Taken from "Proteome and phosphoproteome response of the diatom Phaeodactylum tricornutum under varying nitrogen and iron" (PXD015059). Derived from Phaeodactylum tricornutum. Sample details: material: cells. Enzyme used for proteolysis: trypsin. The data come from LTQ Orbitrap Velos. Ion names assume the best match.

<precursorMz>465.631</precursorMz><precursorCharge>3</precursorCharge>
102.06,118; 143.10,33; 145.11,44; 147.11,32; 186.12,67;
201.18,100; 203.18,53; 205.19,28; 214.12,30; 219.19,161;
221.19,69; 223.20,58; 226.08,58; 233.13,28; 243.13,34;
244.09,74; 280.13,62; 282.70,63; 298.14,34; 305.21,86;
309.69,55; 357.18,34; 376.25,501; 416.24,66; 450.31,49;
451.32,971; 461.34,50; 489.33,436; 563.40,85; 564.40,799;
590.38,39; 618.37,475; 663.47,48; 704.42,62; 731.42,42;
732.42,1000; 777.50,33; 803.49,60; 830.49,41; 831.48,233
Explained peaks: 451.32 (y1); 564.40 (y2); 282.70 (y2(2+)); 663.47 (y3); 777.50 (y4); 376.25 (b1); 489.33 (b2); 618.37 (b3); 732.42 (b4); 831.48 (b5); 461.34 (a2); 590.38 (a3); 704.42 (a4); 803.49 (a5); 186.12 (int(NV-28)); 214.12 (int(NV)); 226.08 (int(EN-18)); 243.13 (int(LE)); 244.09 (int(EN)); 357.18 (int(LEN)); 102.06 (Imm-E); 305.21 (whole tag)
ID: (itraq8)-ALENVLK(itraq8), 99%
Modifications: an iTRAQ 8-plex tag on the N-terminus and an iTRAQ 8-plex tag on K7
Formula: C49[13C]14H111N15[15N]2O17
Theoretical neutral mass: 1393.8754 Da
Protein match: urease (PTTT1_LOCUS42057, A0A8J9TAZ5)